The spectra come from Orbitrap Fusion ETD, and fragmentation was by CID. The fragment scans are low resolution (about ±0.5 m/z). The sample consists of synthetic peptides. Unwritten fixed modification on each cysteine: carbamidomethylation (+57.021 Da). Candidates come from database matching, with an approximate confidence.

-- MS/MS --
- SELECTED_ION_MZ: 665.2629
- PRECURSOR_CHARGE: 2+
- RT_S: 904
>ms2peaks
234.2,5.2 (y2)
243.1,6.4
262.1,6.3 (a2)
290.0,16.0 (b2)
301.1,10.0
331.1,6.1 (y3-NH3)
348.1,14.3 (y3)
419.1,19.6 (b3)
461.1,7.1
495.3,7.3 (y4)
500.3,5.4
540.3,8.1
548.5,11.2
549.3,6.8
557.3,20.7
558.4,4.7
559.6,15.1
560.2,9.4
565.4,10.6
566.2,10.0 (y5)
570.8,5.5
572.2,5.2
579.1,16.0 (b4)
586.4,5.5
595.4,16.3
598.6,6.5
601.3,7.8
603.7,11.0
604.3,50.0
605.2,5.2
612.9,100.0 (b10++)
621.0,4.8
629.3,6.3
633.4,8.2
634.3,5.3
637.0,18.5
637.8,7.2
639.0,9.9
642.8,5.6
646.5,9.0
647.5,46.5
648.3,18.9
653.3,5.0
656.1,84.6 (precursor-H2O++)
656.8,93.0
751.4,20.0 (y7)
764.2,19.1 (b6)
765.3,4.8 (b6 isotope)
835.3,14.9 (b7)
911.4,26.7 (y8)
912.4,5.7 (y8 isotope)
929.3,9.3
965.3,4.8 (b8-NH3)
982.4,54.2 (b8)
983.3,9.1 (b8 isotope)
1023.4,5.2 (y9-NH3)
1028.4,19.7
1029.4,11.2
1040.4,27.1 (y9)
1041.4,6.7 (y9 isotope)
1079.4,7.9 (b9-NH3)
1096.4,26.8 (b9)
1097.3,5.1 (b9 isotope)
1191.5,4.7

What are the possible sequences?
CEECGKAFNQS - 0.99

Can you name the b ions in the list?
b2, b3, b4, b6, b7, b8, b9 and b10.

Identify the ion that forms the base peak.
m/z 612.9 represents b10++, namely the first 10 residues (CEECGKAFNQ), charge 2+.

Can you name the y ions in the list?
y2, y3, y4, y5, y7, y8 and y9.

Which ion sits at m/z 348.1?
At m/z 348.1: y3, corresponding to the last 3 residues (NQS), charge 1+.